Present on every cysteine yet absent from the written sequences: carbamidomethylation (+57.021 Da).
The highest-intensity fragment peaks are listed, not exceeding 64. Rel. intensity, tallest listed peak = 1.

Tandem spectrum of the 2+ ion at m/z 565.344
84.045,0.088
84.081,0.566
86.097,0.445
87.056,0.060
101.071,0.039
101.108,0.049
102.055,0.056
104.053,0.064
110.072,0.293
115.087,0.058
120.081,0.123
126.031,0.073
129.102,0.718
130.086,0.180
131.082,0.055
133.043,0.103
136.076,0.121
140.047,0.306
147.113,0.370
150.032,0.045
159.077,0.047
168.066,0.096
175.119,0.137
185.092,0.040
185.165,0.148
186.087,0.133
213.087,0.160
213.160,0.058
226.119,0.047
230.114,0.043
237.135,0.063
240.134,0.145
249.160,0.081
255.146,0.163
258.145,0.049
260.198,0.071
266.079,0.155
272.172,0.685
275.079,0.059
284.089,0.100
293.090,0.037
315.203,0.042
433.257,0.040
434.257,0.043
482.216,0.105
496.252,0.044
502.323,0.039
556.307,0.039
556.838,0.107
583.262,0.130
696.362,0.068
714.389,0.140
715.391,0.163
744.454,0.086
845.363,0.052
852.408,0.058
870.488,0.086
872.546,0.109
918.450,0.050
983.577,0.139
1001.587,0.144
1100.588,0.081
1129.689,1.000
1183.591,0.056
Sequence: KEKIEELLK, 0.99
Mods: none
Calculated mass: 1128.6754 Da
Matched intensity: 47%
Backbone bonds with an ion: 6 of 8
Protein: Structural maintenance of chromosomes protein 3 (NEMVEDRAFT_v1g50013, A7SQ80)
Position in protein: 182-190
Taxon: Nematostella vectensis
Observed mass: 1128.673 Da
Stretches of unproven order: I4-E5, E6-L7
Matched peaks: 84.045 [imm E-H2O] | 84.081 [imm K-NH3] | 86.097 [imm L/I] | 101.108 [a1] | 102.055 [imm E] | 129.102 [y1-H2O] | 130.086 [y1-NH3] | 147.113 [y1] | 240.134 [b2-H2O] | 258.145 [b2] | 260.198 [y2] | 502.323 [y4] | 744.454 [y6] | 870.488 [b7] | 872.546 [y7] | 983.577 [b8] | 1001.587 [y8] | 1129.689 [parent]

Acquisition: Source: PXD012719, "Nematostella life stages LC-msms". Sample species: Nematostella vectensis. Digestion of the proteins employed trypsin. Spectrometer: Q Exactive. Note that fragments of known charge are reported as if singly charged.